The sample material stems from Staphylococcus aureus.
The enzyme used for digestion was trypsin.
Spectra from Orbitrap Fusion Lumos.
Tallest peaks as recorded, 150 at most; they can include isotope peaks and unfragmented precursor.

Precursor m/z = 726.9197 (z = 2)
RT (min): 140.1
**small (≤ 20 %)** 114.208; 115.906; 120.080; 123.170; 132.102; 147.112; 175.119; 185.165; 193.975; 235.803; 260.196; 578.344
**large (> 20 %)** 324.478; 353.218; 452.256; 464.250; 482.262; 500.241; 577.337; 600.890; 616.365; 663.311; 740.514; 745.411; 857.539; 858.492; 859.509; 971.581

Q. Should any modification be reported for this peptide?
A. Yes, as follows: cyclisation to pyroglutamate on the N-terminus.

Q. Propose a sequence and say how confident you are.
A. (pyro)-QGVLTIIEQEVLK
Assignment confidence: almost certain, 99%

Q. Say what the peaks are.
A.
147.112 → y1
260.196 → y2
464.250 → b5-H2O
482.262 → b5
577.337 → b6-H2O
578.344 → b6-H2O M+1
616.365 → y5
745.411 → y6
858.492 → y7
971.581 → y8

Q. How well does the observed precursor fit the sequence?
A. Calculated m/z 726.9190 implies an error of +0.9 ppm.